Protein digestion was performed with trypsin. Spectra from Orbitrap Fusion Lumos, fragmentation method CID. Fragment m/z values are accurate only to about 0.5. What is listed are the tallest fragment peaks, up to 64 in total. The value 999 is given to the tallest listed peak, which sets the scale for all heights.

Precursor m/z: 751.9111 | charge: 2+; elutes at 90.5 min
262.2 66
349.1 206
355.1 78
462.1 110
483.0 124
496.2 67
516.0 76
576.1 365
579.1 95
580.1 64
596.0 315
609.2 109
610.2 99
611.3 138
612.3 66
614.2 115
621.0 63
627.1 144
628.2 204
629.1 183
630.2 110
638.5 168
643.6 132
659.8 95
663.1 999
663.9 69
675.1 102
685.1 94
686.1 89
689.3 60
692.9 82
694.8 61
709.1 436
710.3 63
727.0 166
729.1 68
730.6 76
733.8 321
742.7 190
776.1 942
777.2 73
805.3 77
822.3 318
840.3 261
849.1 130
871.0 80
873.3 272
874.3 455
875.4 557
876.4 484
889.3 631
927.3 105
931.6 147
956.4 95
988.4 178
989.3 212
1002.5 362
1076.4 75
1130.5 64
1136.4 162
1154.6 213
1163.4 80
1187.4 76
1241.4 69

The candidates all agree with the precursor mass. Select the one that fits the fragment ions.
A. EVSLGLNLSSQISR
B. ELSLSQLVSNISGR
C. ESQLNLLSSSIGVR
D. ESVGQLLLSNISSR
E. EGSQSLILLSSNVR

D: ESVGQLLLSNISSR.

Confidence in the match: 0.99
Identified fragments: 349.1: y3, 355.1: b4-18, 462.1: y4, 483.0: b5-18, 576.1: y5, 596.0: b6-18, 614.2: b6, 643.6: y12^2+, 663.1: y6, 663.9: y6 M+1, 709.1: b7-18, 727.0: b7, 742.7: precursor-18^2+, 776.1: y7, 777.2: y7 M+1, 822.3: b8-18, 840.3: b8, 889.3: y8, 927.3: b9, 1002.5: y9, 1130.5: y10, 1136.4: b11-18, 1154.6: b11, 1187.4: y11, 1241.4: b12